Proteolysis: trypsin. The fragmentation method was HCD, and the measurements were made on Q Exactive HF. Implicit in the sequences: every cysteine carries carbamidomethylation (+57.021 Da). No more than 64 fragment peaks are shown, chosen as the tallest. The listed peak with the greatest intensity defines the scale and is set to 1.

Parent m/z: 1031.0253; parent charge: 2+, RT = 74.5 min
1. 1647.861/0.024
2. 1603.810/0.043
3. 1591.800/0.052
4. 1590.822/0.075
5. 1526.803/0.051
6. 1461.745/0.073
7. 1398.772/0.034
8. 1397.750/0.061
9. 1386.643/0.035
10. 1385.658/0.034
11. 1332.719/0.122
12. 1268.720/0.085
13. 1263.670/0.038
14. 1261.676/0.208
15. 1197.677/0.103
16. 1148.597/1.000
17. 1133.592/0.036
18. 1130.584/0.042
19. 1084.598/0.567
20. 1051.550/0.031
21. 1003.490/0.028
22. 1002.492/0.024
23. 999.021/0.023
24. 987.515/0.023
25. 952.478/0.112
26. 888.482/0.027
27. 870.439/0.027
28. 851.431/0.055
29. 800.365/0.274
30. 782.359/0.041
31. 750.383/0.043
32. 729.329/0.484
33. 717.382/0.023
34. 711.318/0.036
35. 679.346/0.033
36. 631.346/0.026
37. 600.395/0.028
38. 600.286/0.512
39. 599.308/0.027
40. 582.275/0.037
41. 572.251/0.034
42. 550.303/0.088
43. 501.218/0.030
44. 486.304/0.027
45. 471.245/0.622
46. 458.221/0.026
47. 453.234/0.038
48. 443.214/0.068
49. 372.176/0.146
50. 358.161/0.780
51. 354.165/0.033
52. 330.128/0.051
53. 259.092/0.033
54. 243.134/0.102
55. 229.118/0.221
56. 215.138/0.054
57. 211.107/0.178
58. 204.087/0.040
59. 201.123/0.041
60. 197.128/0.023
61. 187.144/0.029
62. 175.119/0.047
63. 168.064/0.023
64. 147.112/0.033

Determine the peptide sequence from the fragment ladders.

The precursor sits at m/z 1031.0253 with charge 2+, so the neutral mass is 2060.036 Da.

Stepping through the y ions from the C-terminus, beginning from water plus a proton (19.018):
y1 147.112: +128.094 = K
y 550.303: +403.191 = an open gap
y 679.346: +129.043 = E
y 750.383: +71.037 = A
y 851.431: +101.048 = T
y 952.478: +101.047 = T
y 1051.550: +99.072 = V
y 1148.597: +97.047 = P
y 1261.676: +113.079 = L/I
y 1332.719: +71.043 = A
y 1461.745: +129.026 = E
Remaining mass between the last y ion and MH+: 599.30 = an open gap

Reading from the N-terminal end, the b series starts at a proton (1.007):
b2 229.118: +228.111 = a gap that may be D + L/I, or E + V, or M + P (this step gives no order)
b3 358.161: +129.043 = E
b4 471.245: +113.084 = L/I
b5 600.286: +129.041 = E
b6 729.329: +129.043 = E
b7 800.365: +71.036 = A

So far the sequence reads {228.111}ELEEALPVTTAE{403.191}K, with masses in place of the unread parts. Each L may be isoleucine.

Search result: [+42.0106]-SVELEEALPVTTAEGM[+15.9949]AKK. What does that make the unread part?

The gap of 228.111 is [+42.0106]-SV, calculated 228.111.
The gap of 403.191 is GM[+15.9949]AK, calculated 403.189.
Whole peptide: calculated 2060.035 Da, measured 2060.036.

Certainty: high
What each peak is:
- 147.11: y1
- 197.13: internal PV
- 201.12: a2
- 211.11: b2-H2O
- 215.14: internal EL-CO
- 229.12: b2
- 243.13: internal EL
- 259.09: internal EE
- 330.13: internal EEA
- 354.17: internal ELE-H2O
- 358.16: b3
- 372.18: internal ELE
- 443.21: internal LEEA
- 453.23: b4-H2O
- 471.25: b4
- 486.30: y5-CH4SO
- 501.22: internal ELEE
- 550.30: y5
- 582.28: b5-H2O
- 600.29: b5
- 631.35: y12^2+
- 679.35: y6
- 711.32: b6-H2O
- 729.33: b6
- 750.38: y7
- 782.36: b7-H2O
- 800.37: b7
- 851.43: y8
- 888.48: y9-CH4SO
- 952.48: y9
- 999.02: precursor-CH4SO^2+
- 1051.55: y10
- 1084.60: y11-CH4SO
- 1130.58: y11-H2O
- 1148.60: y11
- 1197.68: y12-CH4SO
- 1261.68: y12
- 1268.72: y13-CH4SO
- 1332.72: y13
- 1461.75: y14
- 1526.80: y15-CH4SO
- 1590.82: y15